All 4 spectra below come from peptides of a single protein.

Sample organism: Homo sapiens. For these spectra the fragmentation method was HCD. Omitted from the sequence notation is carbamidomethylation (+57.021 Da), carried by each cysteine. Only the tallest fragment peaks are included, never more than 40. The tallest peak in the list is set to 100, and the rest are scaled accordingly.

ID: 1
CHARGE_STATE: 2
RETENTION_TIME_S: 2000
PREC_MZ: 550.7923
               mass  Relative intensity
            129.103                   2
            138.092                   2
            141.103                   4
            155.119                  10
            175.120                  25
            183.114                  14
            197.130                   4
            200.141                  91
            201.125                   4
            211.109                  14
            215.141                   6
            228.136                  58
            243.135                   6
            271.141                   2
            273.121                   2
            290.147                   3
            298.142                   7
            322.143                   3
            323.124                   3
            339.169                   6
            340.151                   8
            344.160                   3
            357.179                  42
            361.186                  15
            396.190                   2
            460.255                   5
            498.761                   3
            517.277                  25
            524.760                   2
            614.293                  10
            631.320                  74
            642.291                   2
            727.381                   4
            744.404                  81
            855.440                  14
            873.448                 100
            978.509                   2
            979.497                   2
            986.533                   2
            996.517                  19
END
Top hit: NLEINGVADR
Confidence: 99%
Fragment matches:
175.120,y1
200.141,a2
211.109,b2-NH3
215.141,internal LE-CO
228.136,b2
243.135,internal LE
271.141,internal NGV
273.121,y2-NH3
290.147,y2
339.169,b3-H2O
340.151,b3-NH3
344.160,y3-NH3
357.179,b3
361.186,y3
460.255,y4
517.277,y5
614.293,y6-NH3
631.320,y6
727.381,y7-NH3
744.404,y7
855.440,y8-H2O
873.448,y8
986.533,y9

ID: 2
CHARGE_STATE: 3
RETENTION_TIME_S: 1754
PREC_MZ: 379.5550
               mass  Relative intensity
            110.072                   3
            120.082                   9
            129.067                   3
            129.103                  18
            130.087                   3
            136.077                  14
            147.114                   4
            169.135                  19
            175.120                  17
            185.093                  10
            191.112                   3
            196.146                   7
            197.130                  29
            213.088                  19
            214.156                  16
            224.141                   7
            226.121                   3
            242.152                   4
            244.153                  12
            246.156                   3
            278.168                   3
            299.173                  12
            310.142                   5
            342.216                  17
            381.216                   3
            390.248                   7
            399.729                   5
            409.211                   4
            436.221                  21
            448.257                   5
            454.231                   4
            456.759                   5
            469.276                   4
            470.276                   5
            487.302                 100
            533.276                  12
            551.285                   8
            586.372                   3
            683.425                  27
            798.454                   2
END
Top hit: QLPDPVPSKR
Confidence: 99%
Fragment matches:
169.135,internal PV-CO
175.120,y1
185.093,internal PS
197.130,internal PV
213.088,internal PD
214.156,a2
224.141,b2-H2O
242.152,b2
244.153,y4^2+
299.173,y8^3+
310.142,internal PDP
342.216,y6^2+
381.216,internal PVPS
390.248,y3
399.729,y7^2+
409.211,internal PDPV
436.221,b4-H2O
448.257,y8^2+
454.231,b4
470.276,y4-NH3
487.302,y4
533.276,b5-H2O
551.285,b5
586.372,y5
683.425,y6
798.454,y7

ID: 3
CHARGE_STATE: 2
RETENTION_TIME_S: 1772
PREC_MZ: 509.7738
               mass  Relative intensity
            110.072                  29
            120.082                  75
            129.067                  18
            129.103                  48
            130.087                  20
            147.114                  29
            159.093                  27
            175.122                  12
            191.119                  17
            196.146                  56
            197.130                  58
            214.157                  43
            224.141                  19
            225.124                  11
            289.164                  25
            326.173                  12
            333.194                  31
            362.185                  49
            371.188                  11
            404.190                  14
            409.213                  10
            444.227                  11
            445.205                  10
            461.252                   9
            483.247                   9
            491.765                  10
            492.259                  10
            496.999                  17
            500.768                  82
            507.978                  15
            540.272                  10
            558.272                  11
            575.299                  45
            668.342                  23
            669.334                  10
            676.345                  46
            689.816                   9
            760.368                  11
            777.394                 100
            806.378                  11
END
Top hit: QITTNQWK
Confidence: 99%
Fragment matches:
129.103,y1-H2O
130.087,y1-NH3
147.114,y1
159.093,Imm-W
214.157,a2
224.141,b2-H2O
225.124,b2-NH3
326.173,b3-NH3
333.194,y2
444.227,y3-NH3
445.205,internal TTNQ
461.252,y3
500.768,precursor-H2O^2+
558.272,y4-NH3
575.299,y4
668.342,b6-H2O
676.345,y5
760.368,y6-NH3
777.394,y6

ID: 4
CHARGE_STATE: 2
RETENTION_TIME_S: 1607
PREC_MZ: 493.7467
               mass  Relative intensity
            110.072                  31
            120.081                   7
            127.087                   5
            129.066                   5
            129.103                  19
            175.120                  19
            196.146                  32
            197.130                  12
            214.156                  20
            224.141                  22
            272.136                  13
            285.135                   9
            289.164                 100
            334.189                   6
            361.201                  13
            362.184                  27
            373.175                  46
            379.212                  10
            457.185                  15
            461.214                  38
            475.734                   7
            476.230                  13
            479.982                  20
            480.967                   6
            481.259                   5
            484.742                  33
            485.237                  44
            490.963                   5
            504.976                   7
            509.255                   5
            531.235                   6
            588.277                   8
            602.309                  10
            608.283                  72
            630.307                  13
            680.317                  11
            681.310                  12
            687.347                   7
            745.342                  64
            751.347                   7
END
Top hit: QIHFGDNR
Confidence: 99%
Fragment matches:
110.072,Imm-H
120.081,Imm-F
175.120,y1
214.156,a2
224.141,b2-H2O
272.136,y2-NH3
285.135,internal HF
289.164,y2
361.201,b3-H2O
362.184,b3-NH3
373.175,y6^2+
379.212,b3
457.185,internal HFGD
461.214,y4
484.742,precursor-H2O^2+
485.237,precursor-NH3^2+
509.255,b4-NH3
608.283,y5
680.317,b6-H2O
681.310,b6-NH3
745.342,y6

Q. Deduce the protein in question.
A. tRNA wybutosine-synthesizing protein 2 homolog (TRMT12, Q53H54).

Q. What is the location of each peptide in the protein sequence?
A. QLPDPVPSKR (88-97), NLEINGVADR (277-286), QIHFGDNR (288-295), QITTNQWK (365-372).

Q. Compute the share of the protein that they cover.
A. 36 of 448 amino acid residues (8%).